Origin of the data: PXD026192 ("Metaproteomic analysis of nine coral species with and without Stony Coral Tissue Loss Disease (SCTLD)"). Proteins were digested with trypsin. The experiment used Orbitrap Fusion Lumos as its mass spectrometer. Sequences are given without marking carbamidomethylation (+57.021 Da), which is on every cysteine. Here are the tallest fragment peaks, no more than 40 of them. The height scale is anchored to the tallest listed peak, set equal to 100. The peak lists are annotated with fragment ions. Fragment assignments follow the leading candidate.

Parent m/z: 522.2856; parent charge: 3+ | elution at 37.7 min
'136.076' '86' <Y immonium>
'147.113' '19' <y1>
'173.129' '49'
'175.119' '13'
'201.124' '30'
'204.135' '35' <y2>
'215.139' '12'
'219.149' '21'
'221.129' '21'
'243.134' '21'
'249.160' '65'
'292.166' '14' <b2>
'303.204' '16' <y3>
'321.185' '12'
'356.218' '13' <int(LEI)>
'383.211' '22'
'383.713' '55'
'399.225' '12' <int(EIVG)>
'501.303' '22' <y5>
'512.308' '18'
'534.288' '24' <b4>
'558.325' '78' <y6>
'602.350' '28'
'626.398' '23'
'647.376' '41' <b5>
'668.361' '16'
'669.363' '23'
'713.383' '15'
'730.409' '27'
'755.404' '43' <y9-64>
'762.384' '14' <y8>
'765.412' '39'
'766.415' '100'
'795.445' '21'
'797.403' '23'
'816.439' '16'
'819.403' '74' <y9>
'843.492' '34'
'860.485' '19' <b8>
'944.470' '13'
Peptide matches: {"YKLEIVGGM[Oxidation]GPTVGK": 0.99}
Modified residues: oxidation on M9; Calculated mass: 1563.8331 Da; Precursor error: +1.2 ppm; Bond coverage: 11 of 14; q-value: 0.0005; Residues whose order the peaks leave open: Y1-K2, L3-E4, P11-T12